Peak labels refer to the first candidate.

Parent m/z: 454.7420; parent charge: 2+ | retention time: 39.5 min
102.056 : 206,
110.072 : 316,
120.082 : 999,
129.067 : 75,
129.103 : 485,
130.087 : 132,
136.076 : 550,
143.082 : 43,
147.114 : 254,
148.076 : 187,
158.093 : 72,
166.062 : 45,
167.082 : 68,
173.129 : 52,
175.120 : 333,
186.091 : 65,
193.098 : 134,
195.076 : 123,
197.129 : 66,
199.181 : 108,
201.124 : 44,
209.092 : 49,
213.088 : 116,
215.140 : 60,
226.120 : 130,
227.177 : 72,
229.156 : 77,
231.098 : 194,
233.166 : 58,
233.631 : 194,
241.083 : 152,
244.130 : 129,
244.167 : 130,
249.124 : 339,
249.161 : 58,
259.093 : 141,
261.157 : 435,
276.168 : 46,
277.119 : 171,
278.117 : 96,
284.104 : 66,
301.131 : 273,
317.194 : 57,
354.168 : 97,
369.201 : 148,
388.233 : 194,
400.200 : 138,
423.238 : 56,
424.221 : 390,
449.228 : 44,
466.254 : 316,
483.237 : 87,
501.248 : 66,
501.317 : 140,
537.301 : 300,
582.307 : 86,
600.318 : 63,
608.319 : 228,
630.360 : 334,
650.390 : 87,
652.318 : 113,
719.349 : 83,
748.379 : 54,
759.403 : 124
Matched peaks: 147.114 (y(1)), 261.157 (y(2)), 424.221 (y(3)), 537.301 (y(4)), 650.390 (y(5)), 259.093 (b(2)), 129.103 (y(1)-H2O), 130.087 (y(1)-NH3), 244.130 (y(2)-NH3), 241.083 (b(2)-H2O), 354.168 (b(3)-H2O), 102.056 (a(1)), 231.098 (a(2)), 136.076 (imm Y)
Suggested sequence: EELLYNK 99%
Theoretical neutral mass: 907.4651 Da
Error: +4.8 ppm
Share of listed intensity explained: 34%
Cleavages seen: 5 of 6
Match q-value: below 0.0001
Order taken from the database: none
Another precursor seems to contribute: YHVTVIDAPGHR [z=3] - 175.120 (y(1)), 301.131 (b(2)), 369.201 (y(3)), 400.200 (b(3)), 466.254 (y(4)), 501.248 (b(4)), 600.318 (b(5)), 652.318 (y(6))

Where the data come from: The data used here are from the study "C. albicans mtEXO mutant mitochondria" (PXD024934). Sample species: Candida albicans. Experimental condition: material: isolated mitochondria; extract: FASP trypsin digest. Cleaved with trypsin. Data were collected with HCD fragmentation on LTQ Orbitrap Elite.